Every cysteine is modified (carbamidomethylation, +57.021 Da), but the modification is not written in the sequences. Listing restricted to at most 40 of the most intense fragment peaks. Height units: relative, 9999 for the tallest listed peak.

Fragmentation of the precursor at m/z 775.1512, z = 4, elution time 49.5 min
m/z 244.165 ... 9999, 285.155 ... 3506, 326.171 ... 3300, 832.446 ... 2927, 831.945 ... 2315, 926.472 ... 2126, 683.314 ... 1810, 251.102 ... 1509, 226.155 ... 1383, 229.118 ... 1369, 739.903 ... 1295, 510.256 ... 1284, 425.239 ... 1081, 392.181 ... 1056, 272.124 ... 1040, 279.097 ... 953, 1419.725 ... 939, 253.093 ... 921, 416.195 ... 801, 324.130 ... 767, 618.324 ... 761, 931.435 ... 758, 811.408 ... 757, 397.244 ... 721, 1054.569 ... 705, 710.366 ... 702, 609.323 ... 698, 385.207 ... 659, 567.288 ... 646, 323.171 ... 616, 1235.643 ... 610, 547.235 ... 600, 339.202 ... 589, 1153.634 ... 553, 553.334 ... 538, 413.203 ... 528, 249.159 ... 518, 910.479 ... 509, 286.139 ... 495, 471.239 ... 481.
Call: GVQMMLDGVIDYLPSPLDVKPYVAHDPK
Estimated confidence: very likely, 90%
PTMs: none
Chemical formula: C141H221N33O41S2
Error: +3.0 ppm
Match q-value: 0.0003
Observed mass: 3096.576 Da
Ion assignments: 244.165 = y2, 285.155 = b3, 326.171 = internal PLD, 832.446 = y15²⁺ 13C, 831.945 = y15²⁺, 926.472 = y8, 683.314 = internal PYVAHD, 251.102 = internal DY-CO, 226.155 = y2-H2O, 229.118 = internal LD, 739.903 = y13²⁺, 510.256 = internal PSPLD, 425.239 = internal PLDV, 392.181 = internal IDY, 272.124 = internal DGV, 279.097 = internal DY, 253.093 = internal HD, 416.195 = b4, 324.130 = internal AHD, 931.435 = b9, 811.408 = y7-H2O, 1054.569 = y9, 609.323 = internal PSPLDV, 385.207 = internal LDGV, 567.288 = y5, 547.235 = b5, 1153.634 = y10, 553.334 = internal PLDVK, 413.203 = internal SPLD, 286.139 = internal LDG

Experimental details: Digestion was done with trypsin. The instrument in this experiment was Q Exactive; ions were fragmented by HCD.